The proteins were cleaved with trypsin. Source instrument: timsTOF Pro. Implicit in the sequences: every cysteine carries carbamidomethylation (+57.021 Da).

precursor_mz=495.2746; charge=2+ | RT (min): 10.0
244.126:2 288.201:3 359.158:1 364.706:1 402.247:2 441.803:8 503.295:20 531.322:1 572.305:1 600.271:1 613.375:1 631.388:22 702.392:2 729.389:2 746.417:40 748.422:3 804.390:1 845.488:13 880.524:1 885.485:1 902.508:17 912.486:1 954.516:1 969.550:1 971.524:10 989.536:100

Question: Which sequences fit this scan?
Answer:
1. SGVDKTNLR	almost certain

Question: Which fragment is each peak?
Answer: 244.13: b3, 288.20: y2, 359.16: b4, 364.71: y6-H2O^2, 402.25: y3, 503.30: y4, 613.38: y5-H2O, 631.39: y5, 729.39: y6-NH3, 746.42: y6, 845.49: y7, 885.49: y8-NH3, 902.51: y8, 989.54: p

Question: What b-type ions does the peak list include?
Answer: b3 and b4.

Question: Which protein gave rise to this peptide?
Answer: Magnesium chelatase subunit I (SAMN05444388_10792, A0A1M5QNE8), residues 329 to 337.

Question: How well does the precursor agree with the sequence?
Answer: The error is +4.5 ppm relative to the theoretical m/z of 495.2724.

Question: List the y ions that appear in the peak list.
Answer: y2, y3, y4, y5, y6, y7 and y8.